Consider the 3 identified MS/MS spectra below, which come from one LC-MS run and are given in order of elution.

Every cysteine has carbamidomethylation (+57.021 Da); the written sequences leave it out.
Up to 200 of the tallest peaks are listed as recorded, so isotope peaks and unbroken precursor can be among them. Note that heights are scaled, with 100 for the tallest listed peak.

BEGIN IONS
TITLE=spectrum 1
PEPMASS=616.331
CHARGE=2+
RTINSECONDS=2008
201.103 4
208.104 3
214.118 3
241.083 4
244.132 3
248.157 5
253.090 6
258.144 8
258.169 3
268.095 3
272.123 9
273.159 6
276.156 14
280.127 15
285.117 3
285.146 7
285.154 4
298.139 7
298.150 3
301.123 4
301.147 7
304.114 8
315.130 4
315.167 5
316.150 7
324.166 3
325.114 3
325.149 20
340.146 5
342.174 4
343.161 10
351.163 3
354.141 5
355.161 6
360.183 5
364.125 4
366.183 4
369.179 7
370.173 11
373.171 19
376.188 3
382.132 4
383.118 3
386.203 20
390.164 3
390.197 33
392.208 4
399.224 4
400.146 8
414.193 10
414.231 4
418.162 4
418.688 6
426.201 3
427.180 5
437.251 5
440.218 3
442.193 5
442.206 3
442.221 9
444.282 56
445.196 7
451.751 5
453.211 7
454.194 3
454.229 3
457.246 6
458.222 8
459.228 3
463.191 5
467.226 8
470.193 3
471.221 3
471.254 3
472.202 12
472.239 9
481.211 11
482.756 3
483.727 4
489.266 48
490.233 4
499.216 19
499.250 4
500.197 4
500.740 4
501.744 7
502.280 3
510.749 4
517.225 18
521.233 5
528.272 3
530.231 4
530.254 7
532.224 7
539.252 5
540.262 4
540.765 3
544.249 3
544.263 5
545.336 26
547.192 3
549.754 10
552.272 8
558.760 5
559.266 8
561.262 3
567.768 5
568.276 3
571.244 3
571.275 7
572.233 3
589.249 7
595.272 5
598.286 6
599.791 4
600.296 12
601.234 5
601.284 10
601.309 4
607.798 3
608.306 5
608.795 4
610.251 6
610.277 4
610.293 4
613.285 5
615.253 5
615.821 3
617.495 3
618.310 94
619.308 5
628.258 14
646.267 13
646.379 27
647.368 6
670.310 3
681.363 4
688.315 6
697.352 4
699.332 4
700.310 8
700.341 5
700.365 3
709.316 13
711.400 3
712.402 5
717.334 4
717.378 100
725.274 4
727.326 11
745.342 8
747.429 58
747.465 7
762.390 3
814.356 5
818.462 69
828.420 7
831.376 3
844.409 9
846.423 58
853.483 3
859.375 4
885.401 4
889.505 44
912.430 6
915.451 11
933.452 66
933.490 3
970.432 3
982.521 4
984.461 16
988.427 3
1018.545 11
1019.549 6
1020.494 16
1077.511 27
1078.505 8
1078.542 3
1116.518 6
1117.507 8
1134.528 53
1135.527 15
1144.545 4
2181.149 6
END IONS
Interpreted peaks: {"248.157": "y2 +TK", "444.282": "y4 +PV", "545.336": "y5 +T", "646.379": "y6 +T", "747.429": "y7 +T", "818.462": "y8 +A", "889.505": "y9 +A", "1018.545": "y10 +E", "214.118": "b3 +AAA", "343.161": "b4 +E", "414.193": "b5 +A", "325.149": "b4-H2O", "467.226": "b6-H2O", "315.167": "a4", "386.203": "a5", "272.123": "int AAE", "373.171": "int EAAT", "399.224": "int TTPV", "1019.549": "y10 13C"}
Ranking:
1. AAAEAATTTPVTK | near certain
PTMs: none; Stretches of unproven order: P10-V11, T12-K13
Likely interfering peptide: VGGSSEVEVNEK (2+), giving y2 276.156, y3 390.197, y4 489.266, b6 517.225, y5 618.310, y6 717.378, b8 745.342, b9 844.409, y7 846.423, y8 933.452, y10 1077.511, y11 1134.528

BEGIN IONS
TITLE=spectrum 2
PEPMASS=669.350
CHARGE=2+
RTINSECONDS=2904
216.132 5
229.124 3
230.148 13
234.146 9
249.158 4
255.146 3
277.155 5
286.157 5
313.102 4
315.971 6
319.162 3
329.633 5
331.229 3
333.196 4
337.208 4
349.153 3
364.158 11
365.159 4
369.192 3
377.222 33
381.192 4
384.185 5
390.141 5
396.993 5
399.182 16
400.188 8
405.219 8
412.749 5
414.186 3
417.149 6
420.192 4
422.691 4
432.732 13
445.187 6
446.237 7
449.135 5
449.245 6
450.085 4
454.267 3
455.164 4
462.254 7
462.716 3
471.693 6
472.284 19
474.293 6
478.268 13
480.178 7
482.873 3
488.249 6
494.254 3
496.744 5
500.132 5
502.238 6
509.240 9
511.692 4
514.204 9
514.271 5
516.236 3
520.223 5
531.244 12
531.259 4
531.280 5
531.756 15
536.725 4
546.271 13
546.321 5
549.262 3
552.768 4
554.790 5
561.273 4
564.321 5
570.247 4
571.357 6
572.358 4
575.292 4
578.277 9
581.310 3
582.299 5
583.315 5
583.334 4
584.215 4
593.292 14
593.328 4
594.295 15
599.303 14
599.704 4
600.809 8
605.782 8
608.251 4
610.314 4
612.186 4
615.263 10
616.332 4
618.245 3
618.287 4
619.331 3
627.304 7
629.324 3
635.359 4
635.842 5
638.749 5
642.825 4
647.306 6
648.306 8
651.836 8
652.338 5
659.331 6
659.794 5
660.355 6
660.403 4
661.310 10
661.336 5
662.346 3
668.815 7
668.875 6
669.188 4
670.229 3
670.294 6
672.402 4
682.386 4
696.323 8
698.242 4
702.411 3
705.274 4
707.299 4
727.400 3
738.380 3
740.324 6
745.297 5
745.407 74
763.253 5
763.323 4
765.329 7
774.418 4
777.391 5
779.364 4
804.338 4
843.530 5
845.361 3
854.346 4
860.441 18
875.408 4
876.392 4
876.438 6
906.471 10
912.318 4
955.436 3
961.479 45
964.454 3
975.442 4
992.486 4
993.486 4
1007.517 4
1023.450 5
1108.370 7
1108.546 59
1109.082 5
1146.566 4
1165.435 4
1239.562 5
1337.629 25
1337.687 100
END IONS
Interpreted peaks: {"234.146": "y2 +SK", "462.254": "y4 +DI", "745.407": "y7 +PSV", "860.441": "y8 +D", "961.479": "y9 +T", "1108.546": "y10 +F", "554.790": "y10^2", "230.148": "b2 +TK", "377.222": "b3 +F", "478.268": "b4 +T", "593.292": "b5 +D", "777.391": "b7 +PS", "876.438": "b8 +V", "216.132": "y2-H2O", "727.400": "y7-H2O", "546.271": "y10-NH3^2", "610.314": "y11-NH3^2", "575.292": "b5-H2O", "660.355": "p-H2O^2", "1337.687": "p", "599.303": "int PSVDIS"}
Ranking:
1. TKFTDPSVDISK | near certain
PTMs: none; Stretches of unproven order: T1-K2, P6-S7, D9-I10, S11-K12

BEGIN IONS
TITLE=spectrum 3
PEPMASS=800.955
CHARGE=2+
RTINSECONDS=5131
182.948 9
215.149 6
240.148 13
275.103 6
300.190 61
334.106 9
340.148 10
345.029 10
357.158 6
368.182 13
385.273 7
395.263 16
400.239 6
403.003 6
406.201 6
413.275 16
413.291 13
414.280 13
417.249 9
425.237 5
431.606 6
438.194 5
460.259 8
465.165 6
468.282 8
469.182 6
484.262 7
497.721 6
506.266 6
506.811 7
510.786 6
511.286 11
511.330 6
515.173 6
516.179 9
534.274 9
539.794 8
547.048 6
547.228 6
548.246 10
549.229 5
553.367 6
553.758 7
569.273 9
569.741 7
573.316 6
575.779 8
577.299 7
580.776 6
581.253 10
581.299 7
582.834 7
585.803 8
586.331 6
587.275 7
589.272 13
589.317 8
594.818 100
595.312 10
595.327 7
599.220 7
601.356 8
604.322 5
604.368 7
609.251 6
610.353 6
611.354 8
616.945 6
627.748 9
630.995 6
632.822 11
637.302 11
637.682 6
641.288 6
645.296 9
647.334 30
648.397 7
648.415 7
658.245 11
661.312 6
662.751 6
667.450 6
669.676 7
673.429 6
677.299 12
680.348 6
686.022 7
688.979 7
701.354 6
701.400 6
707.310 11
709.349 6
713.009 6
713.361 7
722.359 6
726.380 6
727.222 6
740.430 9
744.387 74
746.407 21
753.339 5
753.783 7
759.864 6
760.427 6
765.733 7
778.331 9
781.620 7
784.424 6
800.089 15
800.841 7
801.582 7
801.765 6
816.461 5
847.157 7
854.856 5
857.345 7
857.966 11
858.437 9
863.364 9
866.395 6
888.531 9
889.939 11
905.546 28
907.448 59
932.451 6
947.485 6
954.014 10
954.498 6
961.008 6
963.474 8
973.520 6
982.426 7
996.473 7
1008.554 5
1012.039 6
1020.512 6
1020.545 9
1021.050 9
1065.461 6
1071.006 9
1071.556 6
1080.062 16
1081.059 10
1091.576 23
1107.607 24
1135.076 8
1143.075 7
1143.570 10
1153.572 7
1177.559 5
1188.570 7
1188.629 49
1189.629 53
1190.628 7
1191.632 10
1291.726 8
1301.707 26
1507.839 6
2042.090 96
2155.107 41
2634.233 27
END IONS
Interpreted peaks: {"647.334": "y6", "744.387": "y7 +P", "907.448": "y8 +Y", "1020.545": "y9 +I", "1091.576": "y10 +A", "1188.629": "y11 +P", "594.818": "y11^2", "1301.707": "y12 +L", "300.190": "b3 +SVL", "413.275": "b4 +L", "726.380": "y7-H2O", "585.803": "y11-H2O^2", "395.263": "b4-H2O", "1189.629": "y11 13C", "1190.628": "y11 13C2"}
Ranking:
1. SVLLPAIYPNISDAK | near certain
PTMs: none; Stretches of unproven order: S1-L3, N10-K15

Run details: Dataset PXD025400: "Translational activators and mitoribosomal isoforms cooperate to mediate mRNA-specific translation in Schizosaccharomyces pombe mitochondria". Material from Schizosaccharomyces pombe 927 was analysed. Enzyme: trypsin. The instrument in this experiment was timsTOF Pro.